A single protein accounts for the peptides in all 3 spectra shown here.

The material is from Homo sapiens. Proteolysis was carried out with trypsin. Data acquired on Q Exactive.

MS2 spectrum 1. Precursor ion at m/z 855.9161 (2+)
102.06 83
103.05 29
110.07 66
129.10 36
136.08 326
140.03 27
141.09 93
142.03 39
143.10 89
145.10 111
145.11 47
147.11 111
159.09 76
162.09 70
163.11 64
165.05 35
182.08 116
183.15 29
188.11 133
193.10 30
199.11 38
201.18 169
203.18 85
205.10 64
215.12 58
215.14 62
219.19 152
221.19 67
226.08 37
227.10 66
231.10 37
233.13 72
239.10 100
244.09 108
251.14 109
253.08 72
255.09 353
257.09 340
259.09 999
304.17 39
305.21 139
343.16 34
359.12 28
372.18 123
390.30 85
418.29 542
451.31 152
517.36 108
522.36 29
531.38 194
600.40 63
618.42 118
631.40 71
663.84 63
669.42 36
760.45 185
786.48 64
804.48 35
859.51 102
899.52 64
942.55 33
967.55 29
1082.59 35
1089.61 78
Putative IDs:
1) (itraq8)-LISWYDNEFGY	high
Peak labels: [(102.06, "immonium E"), (136.08, "immonium Y"), (159.09, "immonium W"), (182.08, "y1"), (239.10, "y2"), (359.12, "int DNE"), (390.30, "a1"), (418.29, "b1"), (531.38, "b2"), (600.40, "b3-H2O"), (618.42, "b3"), (786.48, "b4-H2O"), (804.48, "b4"), (967.55, "b5"), (1082.59, "b6")]

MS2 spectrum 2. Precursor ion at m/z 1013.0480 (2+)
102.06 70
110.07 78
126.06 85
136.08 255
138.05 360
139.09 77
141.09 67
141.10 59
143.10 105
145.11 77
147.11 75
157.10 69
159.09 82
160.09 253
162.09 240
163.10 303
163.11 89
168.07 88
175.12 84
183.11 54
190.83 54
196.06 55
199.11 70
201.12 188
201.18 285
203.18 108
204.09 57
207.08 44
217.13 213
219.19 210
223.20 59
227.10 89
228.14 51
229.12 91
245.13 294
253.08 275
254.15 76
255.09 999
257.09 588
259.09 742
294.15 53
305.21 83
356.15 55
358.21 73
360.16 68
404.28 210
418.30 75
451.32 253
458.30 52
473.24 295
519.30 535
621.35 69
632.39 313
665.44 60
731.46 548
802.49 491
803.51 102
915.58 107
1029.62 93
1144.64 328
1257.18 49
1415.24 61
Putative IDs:
1) (itraq8)-VDIVAINDPFIDLNY	high
Peak labels: [(136.08, "immonium Y"), (305.21, "tag ion"), (358.21, "int PFI"), (404.28, "b1"), (473.24, "int DPFI"), (519.30, "b2"), (632.39, "b3"), (731.46, "b4"), (802.49, "b5"), (915.58, "b6"), (1029.62, "b7"), (1144.64, "b8")]

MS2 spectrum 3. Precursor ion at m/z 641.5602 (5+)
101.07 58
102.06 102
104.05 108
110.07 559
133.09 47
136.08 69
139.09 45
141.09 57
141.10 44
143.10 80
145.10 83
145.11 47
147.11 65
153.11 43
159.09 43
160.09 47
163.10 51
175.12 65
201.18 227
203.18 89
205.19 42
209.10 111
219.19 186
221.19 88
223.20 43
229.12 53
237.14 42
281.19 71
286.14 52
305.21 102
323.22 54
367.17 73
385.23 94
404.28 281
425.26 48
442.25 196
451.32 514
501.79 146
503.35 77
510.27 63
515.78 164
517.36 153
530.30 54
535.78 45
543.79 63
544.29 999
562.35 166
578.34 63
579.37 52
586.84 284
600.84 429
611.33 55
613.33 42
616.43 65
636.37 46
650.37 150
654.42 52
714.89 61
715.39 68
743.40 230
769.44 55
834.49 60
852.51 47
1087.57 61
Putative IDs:
1) (itraq8)-VIHDNFGIVEGLMTTVHAITATQK(itraq8)	high
Peak labels: [(101.07, "immonium Q"), (102.06, "immonium E"), (104.05, "immonium M"), (110.07, "immonium H"), (209.10, "int HA"), (229.12, "int VE"), (237.14, "int VH"), (286.14, "int VEG"), (305.21, "tag ion"), (385.23, "b4²⁺"), (404.28, "b1"), (442.25, "b5²⁺"), (451.32, "y1"), (515.78, "b6²⁺"), (517.36, "b2"), (535.78, "b7-NH3²⁺"), (544.29, "b7²⁺"), (562.35, "y2-NH3"), (578.34, "y8-H2O²⁺"), (579.37, "y2"), (600.84, "b8²⁺"), (650.37, "b9²⁺"), (654.42, "b3"), (714.89, "b10²⁺"), (715.39, "b10²⁺ 13C"), (743.40, "b11²⁺"), (769.44, "b4"), (834.49, "y5-H2O"), (852.51, "y5"), (1087.57, "b7")]

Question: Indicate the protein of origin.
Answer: Glyceraldehyde-3-phosphate dehydrogenase (GAPDH, P04406).

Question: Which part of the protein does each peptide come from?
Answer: VDIVAINDPFIDLNY (28-42), VIHDNFGIVEGLMTTVHAITATQK (163-186), LISWYDNEFGY (310-320).

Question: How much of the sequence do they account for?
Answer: 50 of 335 residues (15%).